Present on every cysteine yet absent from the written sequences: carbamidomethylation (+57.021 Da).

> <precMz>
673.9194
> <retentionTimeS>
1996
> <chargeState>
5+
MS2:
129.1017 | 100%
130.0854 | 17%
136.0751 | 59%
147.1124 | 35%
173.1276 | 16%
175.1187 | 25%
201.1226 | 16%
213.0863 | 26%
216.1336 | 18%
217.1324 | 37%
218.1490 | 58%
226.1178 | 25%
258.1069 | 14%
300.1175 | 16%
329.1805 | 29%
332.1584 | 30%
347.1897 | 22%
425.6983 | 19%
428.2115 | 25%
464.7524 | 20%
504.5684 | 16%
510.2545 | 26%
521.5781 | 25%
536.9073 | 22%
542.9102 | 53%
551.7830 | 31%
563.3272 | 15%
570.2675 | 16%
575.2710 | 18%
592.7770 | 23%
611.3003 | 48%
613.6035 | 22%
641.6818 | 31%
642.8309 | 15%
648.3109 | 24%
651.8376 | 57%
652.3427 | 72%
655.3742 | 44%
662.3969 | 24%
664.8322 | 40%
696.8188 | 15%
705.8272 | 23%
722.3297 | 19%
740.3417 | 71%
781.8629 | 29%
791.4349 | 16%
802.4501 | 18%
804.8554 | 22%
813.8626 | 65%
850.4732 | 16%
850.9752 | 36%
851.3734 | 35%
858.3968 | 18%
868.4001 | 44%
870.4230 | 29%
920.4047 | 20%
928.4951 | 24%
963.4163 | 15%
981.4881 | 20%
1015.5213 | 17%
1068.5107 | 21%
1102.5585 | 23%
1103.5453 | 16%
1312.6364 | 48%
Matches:
* RCKLEEM[Oxidation]GFKDTDPDSKPFSLQETYEAK, firm, 99%
Chemical formula: C145H225N37O51S2 | Theoretical neutral mass: 3364.5592 Da | Bonds covered: 16 of 27
Assigned peaks: 129.1017 is y1-H2O; 130.0854 is y1-NH3; 136.0751 is immonium Y; 147.1124 is y1; 201.1226 is y2-NH3; 213.0863 is int DP; 216.1336 is int SK; 218.1490 is y2; 258.1069 is int QE; 300.1175 is int PDS; 329.1805 is y3-H2O; 332.1584 is int PFS; 347.1897 is y3; 425.6983 is y7-H2O^2; 428.2115 is int PDSK; 504.5684 is b12^3; 510.2545 is y4; 542.9102 is b13^3; 611.3003 is y5; 613.6035 is b15^3; 648.3109 is b10^2; 696.8188 is b11-H2O^2; 705.8272 is b11^2; 722.3297 is y6-H2O; 740.3417 is y6; 804.8554 is b13-H2O^2; 813.8626 is b13^2; 851.3734 is y7-NH3; 868.4001 is y7; 870.4230 is y15^2; 963.4163 is b16^2; 981.4881 is y8; 1068.5107 is y9; 1312.6364 is y11

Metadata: organism=Homo sapiens. The sample: clinical group: histologically normal; time: fetal; material: testis; extract: basic reversed-phase peptide fractionation; method: basic reversed-phase fractionation, LTQ Orbitrap Elite; fraction: 14. Digest: trypsin. The fragments were produced by HCD.